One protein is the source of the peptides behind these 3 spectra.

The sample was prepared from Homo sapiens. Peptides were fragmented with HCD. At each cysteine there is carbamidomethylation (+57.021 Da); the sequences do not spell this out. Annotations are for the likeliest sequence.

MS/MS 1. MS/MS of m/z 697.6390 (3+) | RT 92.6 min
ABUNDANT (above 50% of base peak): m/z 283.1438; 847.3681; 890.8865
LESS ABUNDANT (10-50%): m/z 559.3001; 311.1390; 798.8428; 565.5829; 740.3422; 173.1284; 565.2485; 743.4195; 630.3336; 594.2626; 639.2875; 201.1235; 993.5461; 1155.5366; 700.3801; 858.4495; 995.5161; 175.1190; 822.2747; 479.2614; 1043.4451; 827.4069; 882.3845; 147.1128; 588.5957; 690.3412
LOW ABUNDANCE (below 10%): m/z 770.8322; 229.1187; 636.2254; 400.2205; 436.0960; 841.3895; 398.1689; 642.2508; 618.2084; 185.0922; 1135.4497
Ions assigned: 175.1190 y(1)+ +R, 559.3001 y(4)+ +PTW, 630.3336 y(5)+ +A, 743.4195 y(6)+ +L, 858.4495 y(7)+ +D, 1155.5366 y(9)+ +CH, 798.8428 y(13)++, 847.3681 y(14)++ +P, 565.2485 y(14)+++, 890.8865 y(15)++ +S, 594.2626 y(15)+++, 311.1390 b(2)+ +FY, 398.1689 b(3)+ +S, 283.1438 a(2)+, 185.0922 internal-SP, 201.1235 internal-DL-CO, 229.1187 internal-DL, 565.5829 y(14)+++ isotope
Match: FYSPGCSHCHDLAPTWR - near certain

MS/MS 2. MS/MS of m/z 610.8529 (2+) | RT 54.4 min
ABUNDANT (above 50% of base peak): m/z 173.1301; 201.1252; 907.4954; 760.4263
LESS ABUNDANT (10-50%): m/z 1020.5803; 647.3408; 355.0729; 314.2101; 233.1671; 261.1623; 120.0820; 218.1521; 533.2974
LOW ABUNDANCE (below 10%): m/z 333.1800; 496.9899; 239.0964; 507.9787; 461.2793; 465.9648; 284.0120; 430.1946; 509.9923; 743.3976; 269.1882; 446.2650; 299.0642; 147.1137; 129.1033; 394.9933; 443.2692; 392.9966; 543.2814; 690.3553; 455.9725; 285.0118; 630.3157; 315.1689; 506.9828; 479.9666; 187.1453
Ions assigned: 147.1137 y(1)+ +K, 218.1521 y(2)+ +A, 333.1800 y(3)+ +D, 446.2650 y(4)+ +L, 533.2974 y(5)+ +S, 647.3408 y(6)+ +N, 760.4263 y(7)+ +L, 907.4954 y(8)+ +F, 1020.5803 y(9)+ +L, 201.1252 b(2)+ +SI, 314.2101 b(3)+ +L, 461.2793 b(4)+ +F, 129.1033 y(1)-H2O+, 315.1689 y(3)-H2O+, 630.3157 y(6)-NH3+, 743.3976 y(7)-NH3+, 443.2692 b(4)-H2O+, 173.1301 a(2)+, 233.1671 internal-LF-CO, 261.1623 internal-LF, 430.1946 internal-NSLD, 120.0820 immonium F
Match: SILFLNSLDAK - near certain

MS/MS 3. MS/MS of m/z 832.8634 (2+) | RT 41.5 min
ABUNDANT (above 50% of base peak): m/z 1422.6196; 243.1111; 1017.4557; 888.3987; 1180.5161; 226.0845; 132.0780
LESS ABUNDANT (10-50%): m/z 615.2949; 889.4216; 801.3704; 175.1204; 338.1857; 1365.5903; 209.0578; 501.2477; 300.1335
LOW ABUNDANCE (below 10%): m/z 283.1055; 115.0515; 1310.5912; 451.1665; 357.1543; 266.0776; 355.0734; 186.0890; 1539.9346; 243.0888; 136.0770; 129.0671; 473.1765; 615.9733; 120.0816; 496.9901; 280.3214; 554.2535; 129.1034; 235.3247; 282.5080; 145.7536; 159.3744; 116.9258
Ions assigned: 175.1204 y(1)+ +R, 338.1857 y(2)+ +Y, 501.2477 y(3)+ +Y, 615.2949 y(4)+ +N, 801.3704 y(5)+ +W, 888.3987 y(6)+ +S, 1017.4557 y(7)+ +E, 1180.5161 y(8)+ +Y, 1365.5903 y(10)+ +GQ, 1422.6196 y(11)+ +G, 243.1111 b(2)+ +NQ, 300.1335 b(3)+ +G, 357.1543 b(4)+ +G, 226.0845 b(2)-NH3+, 283.1055 b(3)-NH3+, 115.0515 internal-GG, 186.0890 internal-QG, 136.0770 immonium Y
Match: NQGGQYESWNYYR - near certain

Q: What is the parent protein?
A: DnaJ homolog subfamily C member 10 (DNAJC10, Q8IXB1).

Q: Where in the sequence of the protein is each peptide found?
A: NQGGQYESWNYYR (107-119), FYSPGCSHCHDLAPTWR (153-169), SILFLNSLDAK (327-337).

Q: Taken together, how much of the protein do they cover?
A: 5%, that is 41 of 793 residues.